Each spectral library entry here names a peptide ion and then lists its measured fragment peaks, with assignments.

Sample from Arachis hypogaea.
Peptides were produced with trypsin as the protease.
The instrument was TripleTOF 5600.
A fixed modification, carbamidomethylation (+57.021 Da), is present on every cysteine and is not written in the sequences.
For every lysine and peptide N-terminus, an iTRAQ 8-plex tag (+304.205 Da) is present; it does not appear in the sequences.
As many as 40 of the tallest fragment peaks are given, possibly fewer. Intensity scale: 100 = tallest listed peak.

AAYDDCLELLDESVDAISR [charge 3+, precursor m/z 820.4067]
136.074	51	immonium Y
141.096	36	?
175.119	55	y1
201.182	45	?
204.083	25	?
211.144	28	?
219.188	31	?
255.085	80	?
257.089	28	?
259.094	82	?
262.155	28	y2
376.244	40	b1
446.260	34	?
446.276	51	y4
447.291	49	b2
451.311	54	?
451.329	32	?
522.357	25	?
561.299	32	y5
681.312	25	?
747.376	34	?
747.412	51	y7
840.407	25	b5
850.446	29	?
876.429	44	y8
876.460	30	?
909.401	36	?
909.444	30	?
991.466	100	y9
991.499	32	?
1000.412	27	?
1000.441	70	b6
1104.551	36	y10
1104.580	44	?
1113.544	25	?
1122.606	27	?
1242.553	97	b8
1242.622	26	?
2155.053	26	?
2457.280	50	?
Confidence: 0.99

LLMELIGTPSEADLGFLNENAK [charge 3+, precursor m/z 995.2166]
136.077	23	?
138.057	20	?
143.099	23	?
201.185	45	?
219.190	28	?
255.086	36	?
259.097	31	?
296.121	23	?
305.214	22	?
385.172	19	int(PSEA)
418.290	66	b1
418.310	17	?
451.315	60	y1
454.192	16	?
500.190	61	?
500.209	17	?
531.366	18	?
531.381	34	b2
531.401	26	?
636.411	22	?
662.408	40	b3
791.445	67	?
791.475	100	b4
876.559	22	?
879.478	43	y5
879.505	33	?
904.539	77	b5
904.579	46	?
905.526	22	?
992.554	29	y6
1017.603	24	?
1017.651	50	?
1018.635	19	?
1074.642	27	b7
1074.686	25	?
1147.695	18	a8
1158.703	18	?
1175.695	18	b8
1175.728	25	?
1196.648	19	y8
Confidence: 0.99

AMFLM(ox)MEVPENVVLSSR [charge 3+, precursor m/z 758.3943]
110.069	43	?
130.060	26	?
136.070	28	?
143.102	28	?
145.101	38	?
159.091	51	?
183.151	31	?
201.180	49	?
219.194	60	?
227.102	40	?
255.083	26	?
323.223	34	?
341.141	46	?
376.247	100	b1
404.275	34	?
412.214	33	?
418.299	29	?
419.254	26	?
420.202	28	?
451.328	43	?
507.281	74	?
507.297	29	b2
561.340	67	y5
595.283	27	?
626.352	41	?
654.332	41	?
654.366	80	b3
689.410	38	?
746.453	31	?
767.449	68	b4
773.434	48	?
850.493	40	b5-CH4SO
906.494	26	?
914.495	57	b5
1000.526	54	?
1000.554	100	y9
1000.581	94	?
1001.510	28	?
1099.631	40	y10
1174.564	29	b7
Confidence: 0.95